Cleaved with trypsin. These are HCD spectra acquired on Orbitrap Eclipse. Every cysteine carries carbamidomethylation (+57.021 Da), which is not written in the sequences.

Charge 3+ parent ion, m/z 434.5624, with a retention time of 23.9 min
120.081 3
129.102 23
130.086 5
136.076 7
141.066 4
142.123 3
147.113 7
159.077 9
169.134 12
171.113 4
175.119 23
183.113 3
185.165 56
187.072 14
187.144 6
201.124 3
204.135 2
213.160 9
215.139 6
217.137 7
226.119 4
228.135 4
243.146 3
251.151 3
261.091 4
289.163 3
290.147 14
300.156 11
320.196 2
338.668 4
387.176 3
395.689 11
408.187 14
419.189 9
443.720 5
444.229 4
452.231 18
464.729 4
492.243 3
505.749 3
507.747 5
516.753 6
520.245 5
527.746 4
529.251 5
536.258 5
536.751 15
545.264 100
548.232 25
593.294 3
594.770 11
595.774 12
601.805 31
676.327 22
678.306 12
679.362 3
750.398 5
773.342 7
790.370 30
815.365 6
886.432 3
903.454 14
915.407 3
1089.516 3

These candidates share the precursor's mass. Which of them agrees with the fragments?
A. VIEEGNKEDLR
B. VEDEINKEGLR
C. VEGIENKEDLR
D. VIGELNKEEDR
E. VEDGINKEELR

Answer: D
Matched ions (b and y): 6 for A, 3 for B, 5 for C, 15 for D and 3 for E.

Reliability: 99%
Fragment assignments: y1+ 175.119; y2+ 290.147; y3+ 419.189; y4+ 548.232; y5+ 676.327; y5++ 338.668; y6+ 790.370; y6++ 395.689; y7+ 903.454; y7++ 452.231; y8++ 516.753; y9+ 1089.516; y9++ 545.264; y10++ 601.805; b2+ 213.160; y6-NH3+ 773.342; y6-NH3++ 387.176; y7-NH3+ 886.432; y7-NH3++ 443.720; y8-H2O++ 507.747; y9-H2O++ 536.258; y9-NH3++ 536.751; y10-NH3++ 593.294; a2+ 185.165; internal GE-CO 159.077; internal IG 171.113; internal GE 187.072; internal LN 228.135; internal NK 243.146; internal IGE 300.156